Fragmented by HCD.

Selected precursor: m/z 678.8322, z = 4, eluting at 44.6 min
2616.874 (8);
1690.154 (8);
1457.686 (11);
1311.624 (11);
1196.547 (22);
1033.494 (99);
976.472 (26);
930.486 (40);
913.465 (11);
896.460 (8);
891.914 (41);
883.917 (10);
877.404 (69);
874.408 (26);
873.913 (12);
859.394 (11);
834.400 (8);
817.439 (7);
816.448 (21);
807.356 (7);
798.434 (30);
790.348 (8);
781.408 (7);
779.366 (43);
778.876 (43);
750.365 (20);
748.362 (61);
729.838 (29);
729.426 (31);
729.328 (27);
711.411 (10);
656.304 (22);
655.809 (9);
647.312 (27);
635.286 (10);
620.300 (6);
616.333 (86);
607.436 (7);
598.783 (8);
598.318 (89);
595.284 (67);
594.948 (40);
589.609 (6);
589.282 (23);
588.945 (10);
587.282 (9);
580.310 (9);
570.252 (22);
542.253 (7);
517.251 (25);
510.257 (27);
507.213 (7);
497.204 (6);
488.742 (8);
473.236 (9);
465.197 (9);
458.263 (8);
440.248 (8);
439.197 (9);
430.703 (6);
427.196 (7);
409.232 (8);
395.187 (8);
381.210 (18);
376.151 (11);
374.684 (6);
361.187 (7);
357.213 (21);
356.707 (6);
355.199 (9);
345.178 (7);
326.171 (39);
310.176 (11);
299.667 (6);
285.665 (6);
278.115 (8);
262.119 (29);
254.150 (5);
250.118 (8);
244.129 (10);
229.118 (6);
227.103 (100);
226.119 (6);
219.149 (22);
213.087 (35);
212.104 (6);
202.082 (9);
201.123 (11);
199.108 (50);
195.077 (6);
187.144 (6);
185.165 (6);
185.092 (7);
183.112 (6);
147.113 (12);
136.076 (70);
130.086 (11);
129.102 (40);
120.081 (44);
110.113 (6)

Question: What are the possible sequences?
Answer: KDITGTLSNPEVFNYGVETHEAYK
How sure: very high

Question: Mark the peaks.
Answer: 120.081: imm(F), 129.102: y1-H2O, 130.086: y1-NH3, 136.076: imm(Y), 147.113: y1, 183.112: internal LS-H2O, 201.123: internal LS, 202.082: internal SN, 212.104: internal NP, 226.119: b2-H2O, 227.103: b2-NH3, 229.118: internal DI, 244.129: b2, 250.118: internal NY-CO, 262.119: internal FN, 278.115: internal NY, 299.667: b6-H2O(2+), 310.176: y2, 326.171: internal PEV, 357.213: b3, 361.187: internal VFN, 374.684: y6(2+), 381.210: y3, 439.197: internal THEA, 440.248: b4-H2O, 458.263: b4, 473.236: internal PEVF, 488.742: y8(2+), 510.257: y4, 517.251: y9(2+), 587.282: internal PEVFN, 594.948: y15(3+), 595.284: y15(3+) 13C, 598.318: b6-H2O, 598.783: y10(2+), 616.333: b6, 647.312: y5, 655.809: y11(2+), 711.411: b7-H2O, 729.328: y12(2+), 729.426: b7, 748.362: y6, 750.365: b14-NH3(2+), 778.876: y13(2+), 798.434: b8-H2O, 816.448: b8, 834.400: y14-H2O(2+), 859.394: y7-H2O, 877.404: y7, 891.914: y15(2+), 913.465: b9-NH3, 930.486: b9, 976.472: y8, 1033.494: y9, 1196.547: y10, 1457.686: y12

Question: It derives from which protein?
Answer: Ribosyldihydronicotinamide dehydrogenase [quinone] (NQO2, P16083), residues 54 to 77.

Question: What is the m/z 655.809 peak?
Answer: mz=655.809; ion=y11(2+); description=the last 11 residues (NYGVETHEAYK), charge 2+

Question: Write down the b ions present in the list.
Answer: b2, b3, b4, b6, b7, b8 and b9.